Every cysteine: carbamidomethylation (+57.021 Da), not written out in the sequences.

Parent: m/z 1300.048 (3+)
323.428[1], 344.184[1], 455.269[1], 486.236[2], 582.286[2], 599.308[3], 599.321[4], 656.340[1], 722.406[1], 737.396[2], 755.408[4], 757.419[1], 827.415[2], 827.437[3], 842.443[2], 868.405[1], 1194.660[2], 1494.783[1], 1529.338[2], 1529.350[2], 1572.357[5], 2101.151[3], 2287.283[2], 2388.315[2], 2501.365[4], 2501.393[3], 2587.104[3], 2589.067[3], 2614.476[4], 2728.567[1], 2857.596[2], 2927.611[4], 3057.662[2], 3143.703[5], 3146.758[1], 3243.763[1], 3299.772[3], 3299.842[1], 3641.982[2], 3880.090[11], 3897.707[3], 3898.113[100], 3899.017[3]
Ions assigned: LTE internal (344.18) | b5 (486.24) | b6-NH3 (582.29) | b6 (599.32) | b7 (656.34) | b8-H2O (737.40) | b8 (755.41) | b9 (842.44) | y22 2+ (1194.66) | y29 2+ (1572.36) | y19 (2101.15) | y21 (2287.28) | y22 (2388.32) | y23 (2501.39) | y24 (2614.48) | y27 (2927.61) | y29 (3143.70) | y31 (3299.77) | y34 (3641.98) | precursor (3898.11)
Best match: NAATQLGVSEAELLLTSVGDGVTILKPEFQNILTEVK, very likely, 90%
PTMs: none
Intensity explained: 74%
Backbone bonds with an ion: 12 of 36
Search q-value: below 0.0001
Protein match: Hemin-degrading factor (D1632_13115, A0A3M7L732)
Protein's organism: Chryseobacterium nematophagum
Residues whose order the peaks leave open: N1-A3, T4-Q5, A11-L13, S17-V18, G19-K37

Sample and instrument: The origin of the sample is Chryseobacterium nematophagum. The sample: material: culture supernatant (secreted proteins); time: overnight culture; extract: TCA precipitation. Proteins were proteolysed with trypsin. Source instrument: timsTOF HT.